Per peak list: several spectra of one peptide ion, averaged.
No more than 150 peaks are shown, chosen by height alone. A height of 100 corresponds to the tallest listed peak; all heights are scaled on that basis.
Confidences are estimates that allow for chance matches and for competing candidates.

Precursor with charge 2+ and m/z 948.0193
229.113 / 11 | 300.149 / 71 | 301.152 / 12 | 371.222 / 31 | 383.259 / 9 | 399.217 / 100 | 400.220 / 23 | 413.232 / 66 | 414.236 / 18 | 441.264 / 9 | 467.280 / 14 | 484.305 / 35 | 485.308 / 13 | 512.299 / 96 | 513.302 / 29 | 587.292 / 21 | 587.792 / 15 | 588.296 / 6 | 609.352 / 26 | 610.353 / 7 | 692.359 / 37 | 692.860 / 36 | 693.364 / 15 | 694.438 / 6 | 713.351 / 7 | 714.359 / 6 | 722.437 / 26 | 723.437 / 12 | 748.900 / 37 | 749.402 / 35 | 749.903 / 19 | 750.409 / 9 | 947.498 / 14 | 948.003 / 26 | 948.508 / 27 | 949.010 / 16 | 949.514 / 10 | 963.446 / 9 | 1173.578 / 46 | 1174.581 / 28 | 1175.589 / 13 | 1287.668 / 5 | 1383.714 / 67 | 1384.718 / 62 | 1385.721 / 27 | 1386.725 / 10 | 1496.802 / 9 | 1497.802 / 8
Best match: VEAVLPLPLSYYFEVR
Probability: 0.99
Lower-ranked matches: none found
Mods: none
Molecular formula: C92H139N19O24
Explained intensity: 96%
Stretches of unproven order: V1-E2, P8-L9, S10-Y11, Y12-R16
Annotated peaks: y5+ at 713.351, y7+ at 963.446, y9+ at 1173.578, y9++ at 587.292, y11+ at 1383.714, y11++ at 692.359, y12+ at 1496.802, y12++ at 748.900, b2+ at 229.113, b3+ at 300.149, b4+ at 399.217, b5+ at 512.299, b6+ at 609.352, b7+ at 722.437, a4+ at 371.222, a5+ at 484.305, a7+ at 694.438, parent++ at 948.003, int(EAVL) at 413.232, b3+ iso1 at 301.152, b4+ iso1 at 400.220, int(EAVL) iso1 at 414.236, a5+ iso1 at 485.308, b5+ iso1 at 513.302, y9++ iso1 at 587.792, y9++ iso2 at 588.296, b6+ iso1 at 610.353, y11++ iso1 at 692.860, y11++ iso2 at 693.364, y5+ iso1 at 714.359, b7+ iso1 at 723.437, y12++ iso1 at 749.402, y12++ iso2 at 749.903, y12++ iso3 at 750.409, parent++ iso1 at 948.508, parent++ iso2 at 949.010, parent++ iso3 at 949.514, y9+ iso1 at 1174.581, y9+ iso2 at 1175.589, y11+ iso1 at 1384.718, y11+ iso2 at 1385.721, y11+ iso3 at 1386.725, y12+ iso1 at 1497.802

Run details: The biological material was derived from Zea mays. For these spectra the fragmentation method was CID.